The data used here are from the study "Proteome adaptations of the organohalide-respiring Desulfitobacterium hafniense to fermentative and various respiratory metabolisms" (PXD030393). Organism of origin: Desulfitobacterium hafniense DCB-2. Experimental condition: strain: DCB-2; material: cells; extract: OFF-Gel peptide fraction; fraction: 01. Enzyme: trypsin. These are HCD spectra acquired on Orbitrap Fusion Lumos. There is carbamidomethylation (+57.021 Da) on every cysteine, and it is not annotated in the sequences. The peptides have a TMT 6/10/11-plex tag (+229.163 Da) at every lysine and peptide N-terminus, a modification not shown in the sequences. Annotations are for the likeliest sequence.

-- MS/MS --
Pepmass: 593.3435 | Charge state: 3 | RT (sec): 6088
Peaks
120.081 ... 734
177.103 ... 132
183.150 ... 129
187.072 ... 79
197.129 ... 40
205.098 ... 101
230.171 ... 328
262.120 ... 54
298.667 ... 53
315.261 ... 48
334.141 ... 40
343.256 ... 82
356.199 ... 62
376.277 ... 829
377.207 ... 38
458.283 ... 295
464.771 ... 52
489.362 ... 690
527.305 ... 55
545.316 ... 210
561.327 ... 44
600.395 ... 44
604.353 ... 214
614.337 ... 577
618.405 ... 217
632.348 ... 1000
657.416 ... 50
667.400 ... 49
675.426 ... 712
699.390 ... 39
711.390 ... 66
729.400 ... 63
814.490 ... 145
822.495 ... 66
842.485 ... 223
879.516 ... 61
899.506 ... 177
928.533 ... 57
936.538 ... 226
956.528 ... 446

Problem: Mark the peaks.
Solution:
  376.277 y1 +K
  489.362 y2 +L
  618.405 y3 +E
  675.426 y4 +G
  822.495 y5 +F
  879.516 y6 +G
  936.538 y7 +G
  343.256 b1 +L
  458.283 b2 +D
  545.316 b3 +S
  632.348 b4 +S
  729.400 b5 +P
  842.485 b6 +I
  899.506 b7 +G
  956.528 b8 +G
  600.395 y3-H2O
  657.416 y4-H2O
  527.305 b3-H2O
  614.337 b4-H2O
  711.390 b5-H2O
  315.261 a1
  604.353 a4
  814.490 a6
  928.533 a8
  177.103 internal-GF-CO
  187.072 internal-GE
  205.098 internal-GF
  262.120 internal-GGF
  334.141 internal-FGE
  120.081 Imm-F
  230.171 tag ion

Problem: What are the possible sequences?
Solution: LDSSPIGGFGELK
Chance of being right: 0.99

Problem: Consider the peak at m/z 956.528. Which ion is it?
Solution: You are looking at b8 at m/z 956.528, which corresponds to the first 8 residues (LDSSPIGG), charge 1+.

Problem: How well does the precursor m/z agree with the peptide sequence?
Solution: The calculated value is m/z 593.3415, and the resulting error is +3.3 ppm.